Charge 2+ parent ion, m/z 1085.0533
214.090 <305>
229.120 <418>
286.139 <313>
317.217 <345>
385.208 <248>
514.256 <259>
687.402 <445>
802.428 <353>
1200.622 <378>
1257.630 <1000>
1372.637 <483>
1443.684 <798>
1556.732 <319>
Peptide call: VEVGEVIADGPATEN(+0.98)GELALGK (strong, 90%)
PTMs: deamidation on N15
Formula: C93H153N23O36
Calculated mass: 2168.0849 Da
Matched intensity: 89%
Bonds covered: 10 of 21
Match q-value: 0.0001
Order taken from the database: V1-E2, V3-G4, V6-I7, P11-E14, G16-A19, L20-K22
Fragment matches: 229.120 b2+, 286.139 internal EVG, 317.217 y3+, 385.208 b4+, 514.256 b5+, 687.402 y7+, 802.428 y8+, 1200.622 y12+, 1257.630 y13+, 1372.637 y14+, 1443.684 y15+

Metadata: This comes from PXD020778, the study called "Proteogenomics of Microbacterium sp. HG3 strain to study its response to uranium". Derived from Microbacterium sp. Sample conditions: strain: HG3. Proteins were proteolysed with trypsin. The instrument used was Q Exactive HF.